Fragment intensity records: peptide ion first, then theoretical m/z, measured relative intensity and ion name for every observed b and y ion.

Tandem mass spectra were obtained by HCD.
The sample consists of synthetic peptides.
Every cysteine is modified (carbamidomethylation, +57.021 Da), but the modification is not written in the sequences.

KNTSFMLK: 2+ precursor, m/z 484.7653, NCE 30
147.113 <61> (y1)
243.145 <9> (b2)
260.197 <32> (y2)
344.193 <3> (b3)
391.237 <17> (y3)
411.713 <2> (b7²⁺)
431.225 <3> (b4)
538.306 <10> (y4)
578.293 <18> (b5)
625.338 <19> (y5)
709.334 <26> (b6)
726.385 <48> (y6)
822.418 <18> (b7)
840.428 <100> (y7)

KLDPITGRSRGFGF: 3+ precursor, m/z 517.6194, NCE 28
166.086 <3> (y1)
223.108 <1> (y2)
242.186 <3> (b2)
357.213 <12> (b3)
441.264 <1> (b8²⁺)
442.230 <1> (y8²⁺)
492.754 <1> (y9²⁺)
549.296 <1> (y10²⁺)
597.823 <100> (y11²⁺)
655.336 <60> (y12²⁺)
670.331 <1> (y6)
711.878 <64> (y13²⁺)

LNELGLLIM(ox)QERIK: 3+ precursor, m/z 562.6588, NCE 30
147.113 <9> (y1)
228.134 <40> (b2)
260.197 <4> (y2)
357.177 <24> (b3)
410.721 <4> (y6²⁺)
416.298 <7> (y3)
467.263 <9> (y7²⁺)
470.261 <3> (b4)
523.805 <15> (y8²⁺)
527.282 <2> (b5)
545.341 <5> (y4)
580.347 <11> (y9²⁺)
608.858 <100> (y10²⁺)
640.366 <4> (b6)
665.400 <43> (y11²⁺)
673.399 <10> (y5)
713.890 <1> (b12²⁺)
729.921 <56> (y12²⁺)
786.943 <50> (y13²⁺)
820.435 <18> (y6)
933.519 <16> (y7)
1046.603 <11> (y8)
1159.687 <2> (y9)
1216.708 <6> (y10)

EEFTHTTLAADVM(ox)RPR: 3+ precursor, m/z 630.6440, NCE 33
175.119 <6> (y1)
259.092 <56> (b2)
272.172 <17> (y2)
337.692 <61> (y5²⁺)
406.161 <8> (b3)
430.724 <4> (y7²⁺)
466.243 <8> (y8²⁺)
507.209 <4> (b4)
522.785 <8> (y9²⁺)
573.308 <42> (y10²⁺)
623.832 <100> (y11²⁺)
644.267 <6> (b5)
674.377 <12> (y5)
692.362 <92> (y12²⁺)
742.886 <60> (y13²⁺)
745.315 <5> (b6)
816.420 <47> (y14²⁺)
860.441 <3> (y7)
880.941 <3> (y15²⁺)
959.447 <3> (b8)
1030.484 <3> (b9)
1216.548 <6> (b11)

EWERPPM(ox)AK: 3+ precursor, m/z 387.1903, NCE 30
147.113 <34> (y1)
218.150 <21> (y2)
231.623 <2> (y4²⁺)
280.149 <9> (y5²⁺)
316.129 <2> (b2)
358.200 <94> (y6²⁺)
365.185 <9> (y3)
422.721 <100> (y7²⁺)
462.238 <27> (y4)
515.761 <11> (y8²⁺)
559.291 <43> (y5)
698.326 <6> (b5)
715.392 <2> (y6)
844.435 <1> (y7)

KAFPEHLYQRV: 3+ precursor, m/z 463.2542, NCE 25
118.086 <2> (y1)
200.139 <4> (b2)
274.187 <2> (y2)
339.700 <6> (y5²⁺)
347.208 <2> (b3)
355.685 <41> (b6²⁺)
402.246 <9> (y3)
408.230 <14> (y6²⁺)
412.227 <16> (b7²⁺)
472.751 <3> (y7²⁺)
493.758 <3> (b8²⁺)
521.277 <70> (y8²⁺)
565.309 <52> (y4)
573.303 <13> (b5)
594.812 <61> (y9²⁺)
630.330 <100> (y10²⁺)
678.393 <33> (y5)
710.362 <12> (b6)
815.452 <4> (y6)
1041.548 <5> (y8)

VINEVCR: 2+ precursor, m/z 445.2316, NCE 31
175.119 <14> (y1)
213.160 <13> (b2)
327.203 <3> (b3)
335.150 <6> (y2)
395.697 <2> (y6²⁺)
434.218 <14> (y3)
563.261 <11> (y4)
677.304 <100> (y5)
790.388 <12> (y6)

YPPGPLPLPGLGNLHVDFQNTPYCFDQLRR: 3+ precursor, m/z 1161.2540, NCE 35
175.119 <50> (y1)
261.123 <49> (b2)
358.176 <5> (b3)
415.198 <10> (b4)
572.363 <71> (y4)
625.334 <17> (b6)
835.471 <5> (b8)
872.915 <40> (y13²⁺)
1048.492 <7> (y16²⁺)
1162.055 <24> (y18²⁺)
1190.566 <6> (y19²⁺)
1247.108 <6> (y20²⁺)
1254.605 <7> (y9)
1324.145 <33> (y22²⁺)
1324.652 <100> (b24²⁺)
1429.214 <32> (y24²⁺)
1534.282 <9> (y26²⁺)
1562.793 <8> (y27²⁺)
1611.319 <23> (y28²⁺)
1744.822 <9> (y13)

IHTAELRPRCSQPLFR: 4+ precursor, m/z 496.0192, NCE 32
175.119 <5> (y1)
251.150 <15> (b2)
266.666 <2> (y4²⁺)
322.187 <1> (y2)
352.198 <1> (b3)
423.235 <1> (b4)
477.266 <35> (y11³⁺)
483.918 <1> (b12³⁺)
516.268 <1> (b13³⁺)
520.281 <1> (y12³⁺)
532.324 <6> (y4)
543.960 <8> (y13³⁺)
552.278 <3> (b5)
577.642 <100> (y14³⁺)
580.803 <5> (y9²⁺)
623.328 <36> (y15³⁺)
661.343 <1> (b11²⁺)
715.396 <2> (y11²⁺)
725.373 <1> (b12²⁺)
747.415 <1> (y6)
779.917 <1> (y12²⁺)
815.436 <1> (y13²⁺)
865.960 <1> (y14²⁺)

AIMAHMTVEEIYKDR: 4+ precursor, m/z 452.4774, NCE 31
175.119 <54> (y1)
185.128 <35> (b2)
290.146 <20> (y2)
291.156 <25> (y4²⁺)
347.698 <19> (y5²⁺)
412.219 <15> (y6²⁺)
418.241 <47> (y3)
474.234 <88> (y11³⁺)
476.740 <14> (y7²⁺)
497.914 <22> (y12³⁺)
526.275 <5> (y8²⁺)
541.594 <64> (y13³⁺)
576.798 <23> (y9²⁺)
579.288 <12> (y14³⁺)
581.304 <100> (y4)
642.319 <35> (y10²⁺)
694.388 <35> (y5)
710.848 <21> (y11²⁺)
746.367 <16> (y12²⁺)
823.431 <31> (y6)
952.473 <23> (y7)
1152.589 <6> (y9)

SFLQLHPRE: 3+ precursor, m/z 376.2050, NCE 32
148.060 <1> (y1)
235.108 <7> (b2)
269.640 <13> (y4²⁺)
304.162 <6> (y2)
326.182 <4> (y5²⁺)
390.212 <4> (y6²⁺)
401.214 <100> (y3)
446.754 <8> (y7²⁺)
538.273 <58> (y4)
651.357 <71> (y5)
779.416 <26> (y6)
892.500 <2> (y7)